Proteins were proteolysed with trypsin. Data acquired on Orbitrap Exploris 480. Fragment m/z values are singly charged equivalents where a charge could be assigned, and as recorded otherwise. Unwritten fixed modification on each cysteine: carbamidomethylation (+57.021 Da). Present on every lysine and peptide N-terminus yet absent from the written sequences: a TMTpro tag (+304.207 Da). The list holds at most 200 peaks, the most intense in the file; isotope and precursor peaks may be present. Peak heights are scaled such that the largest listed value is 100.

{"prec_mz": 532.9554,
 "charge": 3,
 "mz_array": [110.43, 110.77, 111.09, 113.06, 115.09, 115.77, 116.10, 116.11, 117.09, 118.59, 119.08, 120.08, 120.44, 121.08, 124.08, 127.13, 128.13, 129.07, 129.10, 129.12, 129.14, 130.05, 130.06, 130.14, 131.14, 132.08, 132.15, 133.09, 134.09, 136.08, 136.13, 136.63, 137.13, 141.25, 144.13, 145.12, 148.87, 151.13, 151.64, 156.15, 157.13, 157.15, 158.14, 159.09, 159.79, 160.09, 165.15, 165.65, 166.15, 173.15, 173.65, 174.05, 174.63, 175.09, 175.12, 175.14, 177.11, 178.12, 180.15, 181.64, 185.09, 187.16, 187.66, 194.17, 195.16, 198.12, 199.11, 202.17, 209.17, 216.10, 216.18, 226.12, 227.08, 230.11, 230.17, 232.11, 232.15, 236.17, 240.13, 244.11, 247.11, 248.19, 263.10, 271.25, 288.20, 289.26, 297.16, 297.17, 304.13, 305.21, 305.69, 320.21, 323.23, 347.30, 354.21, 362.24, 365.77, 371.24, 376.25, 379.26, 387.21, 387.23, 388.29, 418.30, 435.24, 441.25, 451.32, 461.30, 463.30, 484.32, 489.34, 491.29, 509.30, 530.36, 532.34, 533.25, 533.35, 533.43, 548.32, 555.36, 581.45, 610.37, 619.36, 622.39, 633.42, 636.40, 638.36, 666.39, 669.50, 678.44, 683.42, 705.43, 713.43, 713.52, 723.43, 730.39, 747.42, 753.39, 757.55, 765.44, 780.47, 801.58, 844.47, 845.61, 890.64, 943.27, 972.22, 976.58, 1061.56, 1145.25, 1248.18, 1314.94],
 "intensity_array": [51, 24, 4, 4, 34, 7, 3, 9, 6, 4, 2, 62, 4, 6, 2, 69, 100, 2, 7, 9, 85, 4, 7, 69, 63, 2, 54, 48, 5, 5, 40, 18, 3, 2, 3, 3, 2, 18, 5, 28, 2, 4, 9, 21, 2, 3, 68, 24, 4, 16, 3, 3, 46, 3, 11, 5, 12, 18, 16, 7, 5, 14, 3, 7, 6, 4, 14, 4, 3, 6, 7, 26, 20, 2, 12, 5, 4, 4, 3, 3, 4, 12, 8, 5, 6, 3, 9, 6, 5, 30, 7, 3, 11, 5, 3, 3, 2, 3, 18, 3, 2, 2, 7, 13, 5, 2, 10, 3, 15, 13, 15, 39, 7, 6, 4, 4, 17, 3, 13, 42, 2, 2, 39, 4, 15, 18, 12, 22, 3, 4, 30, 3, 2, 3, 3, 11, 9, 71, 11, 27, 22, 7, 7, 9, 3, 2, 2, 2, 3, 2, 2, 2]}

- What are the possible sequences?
  WFDPQAIM(+15.99)LR
ID confidence: 99%

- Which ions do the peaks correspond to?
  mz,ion
175.12,y1
288.20,y2
435.24,y3
548.32,y4
619.36,y5
747.42,y6
844.47,y7
491.29,b1
638.36,b2
753.39,b3
371.24,y3-CH4SO
484.32,y4-CH4SO
555.36,y5-CH4SO
683.42,y6-CH4SO
730.39,y6-NH3
780.47,y7-CH4SO
463.30,a1
610.37,a2
297.16,int PQA
120.08,imm. F
159.09,imm. W
305.21,tag ion
127.13,reporter ion
128.13,reporter ion
129.14,reporter ion
130.14,reporter ion
131.14,reporter ion
132.15,reporter ion
121.08,imm. F M+1
160.09,imm. W M+1

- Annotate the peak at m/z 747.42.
  What appears at m/z 747.42 is y6, namely the last 6 residues (QAIMLR), charge 1+.